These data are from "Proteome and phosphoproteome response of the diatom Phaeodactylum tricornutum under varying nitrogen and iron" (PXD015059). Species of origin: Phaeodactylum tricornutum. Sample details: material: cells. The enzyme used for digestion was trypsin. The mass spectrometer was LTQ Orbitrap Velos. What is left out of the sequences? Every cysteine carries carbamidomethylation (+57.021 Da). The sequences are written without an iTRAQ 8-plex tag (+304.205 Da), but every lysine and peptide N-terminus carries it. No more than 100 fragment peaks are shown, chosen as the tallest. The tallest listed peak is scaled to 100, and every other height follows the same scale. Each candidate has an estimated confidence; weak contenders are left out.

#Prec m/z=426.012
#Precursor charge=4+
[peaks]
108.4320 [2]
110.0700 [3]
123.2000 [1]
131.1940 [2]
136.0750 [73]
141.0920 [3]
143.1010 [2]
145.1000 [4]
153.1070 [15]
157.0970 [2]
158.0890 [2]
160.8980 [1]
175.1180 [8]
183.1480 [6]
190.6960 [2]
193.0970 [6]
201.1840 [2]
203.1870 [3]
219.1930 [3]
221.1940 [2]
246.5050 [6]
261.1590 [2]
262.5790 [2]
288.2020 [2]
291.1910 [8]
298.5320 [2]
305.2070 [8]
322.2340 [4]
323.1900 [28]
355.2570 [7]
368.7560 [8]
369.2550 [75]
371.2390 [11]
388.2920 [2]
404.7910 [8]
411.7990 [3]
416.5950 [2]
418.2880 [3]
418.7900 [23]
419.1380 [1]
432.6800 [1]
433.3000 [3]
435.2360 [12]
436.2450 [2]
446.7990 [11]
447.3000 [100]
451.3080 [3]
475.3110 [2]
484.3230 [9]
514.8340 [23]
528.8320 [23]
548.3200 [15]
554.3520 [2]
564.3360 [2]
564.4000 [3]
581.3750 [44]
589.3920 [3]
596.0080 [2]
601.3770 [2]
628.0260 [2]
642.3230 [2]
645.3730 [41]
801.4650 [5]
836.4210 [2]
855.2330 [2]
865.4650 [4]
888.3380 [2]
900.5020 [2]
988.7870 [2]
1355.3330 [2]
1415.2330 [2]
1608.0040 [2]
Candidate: KVGYPLM(ox)IR (99%)
Share of listed intensity explained: 71% | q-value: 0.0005 | Protein match: Carbamoyl phosphate synthase arginine-specific large chain (PHATRDRAFT_24195, B7GEG8) | Measured neutral mass: 1700.019 Da
Peak annotations:
mz,ion
447.3000,b_3++
369.2550,b_1++
136.0750,immonium Y
581.3750,y_5-CH4SO
645.3730,y_5
323.1900,y_5++
528.8320,b_4++
418.7900,b_2++
548.3200,y_4
435.2360,y_3
371.2390,y_3-CH4SO
484.3230,y_4-CH4SO
175.1180,y_1
291.1910,y_5-CH4SO++
865.4650,y_7
157.0970,internal VG
158.0890,y_1-NH3
288.2020,y_2